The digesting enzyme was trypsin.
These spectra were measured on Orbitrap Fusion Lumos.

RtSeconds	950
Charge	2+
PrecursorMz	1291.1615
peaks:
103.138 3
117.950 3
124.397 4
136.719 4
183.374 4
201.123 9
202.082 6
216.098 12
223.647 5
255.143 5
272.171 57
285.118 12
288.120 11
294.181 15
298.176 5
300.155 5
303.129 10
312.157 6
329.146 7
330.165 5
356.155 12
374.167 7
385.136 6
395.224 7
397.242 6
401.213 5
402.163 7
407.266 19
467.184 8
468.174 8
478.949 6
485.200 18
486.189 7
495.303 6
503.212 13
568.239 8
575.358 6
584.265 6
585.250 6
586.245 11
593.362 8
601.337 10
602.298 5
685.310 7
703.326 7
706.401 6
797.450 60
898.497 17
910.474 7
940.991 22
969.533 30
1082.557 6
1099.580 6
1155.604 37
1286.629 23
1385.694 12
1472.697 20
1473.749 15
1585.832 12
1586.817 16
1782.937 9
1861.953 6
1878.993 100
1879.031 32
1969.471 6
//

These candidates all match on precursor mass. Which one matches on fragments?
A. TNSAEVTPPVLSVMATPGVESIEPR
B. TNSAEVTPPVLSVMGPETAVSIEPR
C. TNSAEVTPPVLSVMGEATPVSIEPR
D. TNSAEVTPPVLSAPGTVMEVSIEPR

(C)

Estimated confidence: confident, 99%
Explained peaks:
m/z 201.123: VT internal
m/z 202.082: NS internal
m/z 216.098: b2
m/z 255.143: y2-NH3
m/z 272.171: y2
m/z 285.118: b3-H2O
m/z 288.120: SAE internal
m/z 294.181: PPV internal
m/z 298.176: VTP internal
m/z 300.155: AEV internal
m/z 303.129: b3
m/z 312.157: EVT-H2O internal
m/z 330.165: EVT internal
m/z 356.155: b4-H2O
m/z 374.167: b4
m/z 397.242: PVLS internal
m/z 401.213: y3
m/z 402.163: NSAE internal
m/z 407.266: PPVL internal
m/z 485.200: b5-H2O
m/z 486.189: b5-NH3
m/z 503.212: b5
m/z 584.265: b6-H2O
m/z 585.250: b6-NH3
m/z 593.362: PPVLSV internal
m/z 601.337: y5
m/z 685.310: b7-H2O
m/z 703.326: b7
m/z 797.450: y7
m/z 898.497: y8
m/z 969.533: y9
m/z 1155.604: y11
m/z 1286.629: y12
m/z 1385.694: y13
m/z 1585.832: y15
m/z 1861.953: y18-NH3
m/z 1878.993: y18